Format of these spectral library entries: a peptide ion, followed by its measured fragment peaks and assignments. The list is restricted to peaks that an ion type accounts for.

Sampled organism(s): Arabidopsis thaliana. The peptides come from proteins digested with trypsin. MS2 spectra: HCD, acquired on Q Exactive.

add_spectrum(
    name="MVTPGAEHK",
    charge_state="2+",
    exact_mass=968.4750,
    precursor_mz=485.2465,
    peak_mz=np.array([104.0531, 110.0716, 129.1025, 130.0866, 147.1131, 155.0818, 171.1133, 173.1287, 181.0973, 199.1081, 201.1240, 203.1218, 226.1185, 231.1167, 249.0986, 266.1616, 267.1098, 284.1722, 310.6619, 319.6670, 327.1658, 332.1644, 338.1464, 355.1617, 361.1864, 370.1913, 395.1664, 395.2083, 413.2161, 492.2215, 523.2639, 541.2745, 620.3193, 638.3281, 721.3649, 739.3758, 820.4407, 838.4425]),
    ab=np.array([22, 7, 7, 2, 5, 2, 4, 2, 1, 3, 8, 100, 3, 38, 2, 12, 4, 25, 8, 25, 2, 10, 2, 8, 3, 6, 3, 2, 3, 17, 5, 20, 9, 60, 7, 28, 2, 4]),
    ion=["imm. M", "imm. H", "y1-18", "y1-17", "y1", "PG internal", "TP-28 internal", "VT-28 internal", "TP-18 internal", "TP internal", "VT internal", "a2", "PGA internal", "b2", "EH-18 internal", "y2-18", "EH internal", "y2", "y6-18^2", "y6^2", "TPGA internal", "b3", "AEH internal", "PGAE internal", "y7-18^2", "y7^2", "GAEH internal", "y3-18", "y3", "PGAEH internal", "y5-18", "y5", "y6-18", "y6", "y7-18", "y7", "y8-18", "y8"]
)
Probability: 0.99

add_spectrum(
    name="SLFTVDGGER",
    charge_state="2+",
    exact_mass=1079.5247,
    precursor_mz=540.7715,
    peak_mz=np.array([120.0811, 173.1289, 175.1197, 183.1139, 201.1239, 221.1288, 231.1137, 249.1246, 348.1927, 418.2050, 431.2289, 431.7075, 516.2078, 533.2322, 632.3011, 733.3496, 862.4044, 880.4172]),
    ab=np.array([56, 100, 12, 4, 32, 13, 7, 10, 4, 52, 5, 4, 4, 40, 40, 61, 6, 54]),
    ion=["imm. F", "a2", "y1", "b2-18", "b2", "FT-28 internal", "FT-18 internal", "FT internal", "b3", "y4", "b4-18", "y8-18^2", "y5-17", "y5", "y6", "y7", "y8-18", "y8"]
)
Probability: 0.99